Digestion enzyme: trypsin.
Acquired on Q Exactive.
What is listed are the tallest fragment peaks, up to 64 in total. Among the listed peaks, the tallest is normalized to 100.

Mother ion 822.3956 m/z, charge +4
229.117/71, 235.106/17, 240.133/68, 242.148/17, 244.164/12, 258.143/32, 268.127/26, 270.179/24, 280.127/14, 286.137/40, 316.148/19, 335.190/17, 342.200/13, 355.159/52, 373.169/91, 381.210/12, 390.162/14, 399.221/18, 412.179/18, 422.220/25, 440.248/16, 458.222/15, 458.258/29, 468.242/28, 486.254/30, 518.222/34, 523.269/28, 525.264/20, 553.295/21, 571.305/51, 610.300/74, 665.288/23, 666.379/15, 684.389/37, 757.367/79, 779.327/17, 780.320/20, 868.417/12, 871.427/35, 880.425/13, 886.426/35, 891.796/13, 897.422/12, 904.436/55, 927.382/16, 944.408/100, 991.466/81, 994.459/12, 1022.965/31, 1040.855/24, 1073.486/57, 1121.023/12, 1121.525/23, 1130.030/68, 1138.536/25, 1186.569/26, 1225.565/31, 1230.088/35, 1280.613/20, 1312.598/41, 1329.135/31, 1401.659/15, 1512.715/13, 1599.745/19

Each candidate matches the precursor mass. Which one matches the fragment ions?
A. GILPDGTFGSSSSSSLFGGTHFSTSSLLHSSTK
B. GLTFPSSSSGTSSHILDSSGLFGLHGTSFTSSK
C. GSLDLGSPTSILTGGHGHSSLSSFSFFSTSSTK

Chosen: C (GSLDLGSPTSILTGGHGHSSLSSFSFFSTSSTK).

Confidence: 0.90
Labelled peaks: {"internal LD": 229.117, "internal SF": 235.106, "b(3)-H2O": 240.133, "b(3)": 258.143, "internal DLG": 286.137, "internal SLD": 316.148, "y(3)": 335.190, "internal LDL": 342.200, "b(4)-H2O": 355.159, "b(4)": 373.169, "internal LDLG": 399.221, "y(4)": 422.220, "a(5)": 458.258, "b(5)-H2O": 468.242, "b(5)": 486.254, "y(5)": 523.269, "b(6)-H2O": 525.264, "y(6)": 610.300, "y(7)": 757.367, "y(26)^3+": 886.426, "y(17)^2+": 897.422, "y(8)": 904.436, "y(9)": 991.466, "y(19)^2+": 994.459, "y(20)^2+": 1022.965, "y(21)^2+": 1073.486, "y(22)-H2O^2+": 1121.023, "y(22)-H2O^2+ 13C": 1121.525, "y(22)^2+": 1130.030, "y(10)": 1138.536, "y(23)^2+": 1186.569, "y(11)": 1225.565, "y(24)^2+": 1230.088, "y(25)^2+": 1280.613, "y(12)": 1312.598, "y(26)^2+": 1329.135, "y(14)": 1512.715, "y(15)": 1599.745}